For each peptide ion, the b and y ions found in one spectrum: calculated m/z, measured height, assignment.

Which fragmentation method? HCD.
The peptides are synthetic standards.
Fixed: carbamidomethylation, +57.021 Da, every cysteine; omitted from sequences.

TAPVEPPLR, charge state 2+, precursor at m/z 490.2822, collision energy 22
173.092 40 b2
404.240 999 y7(2+)
439.758 10 y8(2+)
482.309 60 y4
611.351 50 y5
710.420 10 y6
807.472 60 y7

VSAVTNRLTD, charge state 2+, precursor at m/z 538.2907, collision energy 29
134.045 20 y1
187.108 450 b2
235.092 120 y2
258.145 270 b3
357.213 70 b4
360.188 20 y6(2+)
364.706 40 b7(2+)
409.722 40 y7(2+)
421.248 20 b8(2+)
445.241 20 y8(2+)
471.772 30 b9(2+)
488.757 20 y9(2+)
504.278 40 y4
618.321 180 y5
719.368 999 y6
728.405 70 b7
818.437 440 y7
841.489 120 b8
889.474 619 y8
942.537 20 b9
976.506 480 y9

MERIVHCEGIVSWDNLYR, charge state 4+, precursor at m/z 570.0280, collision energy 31
175.119 150 y1
338.182 270 y2
383.705 40 b6(2+)
409.199 10 b10(3+)
417.191 40 b3
433.711 20 y6(2+)
451.266 170 y3
463.720 70 b7(2+)
471.232 20 b12(3+)
528.242 140 b8(2+)
530.276 20 b4
556.752 999 b9(2+)
565.309 430 y4
613.294 619 b10(2+)
629.344 100 b5
662.829 220 b11(2+)
680.336 480 y5
706.345 150 b12(2+)
766.403 130 b6
856.898 40 b14(2+)
866.416 90 y6
913.919 20 b15(2+)
926.434 10 b7
953.448 70 y7
1055.476 10 b8
1112.498 40 b9
1225.582 20 b10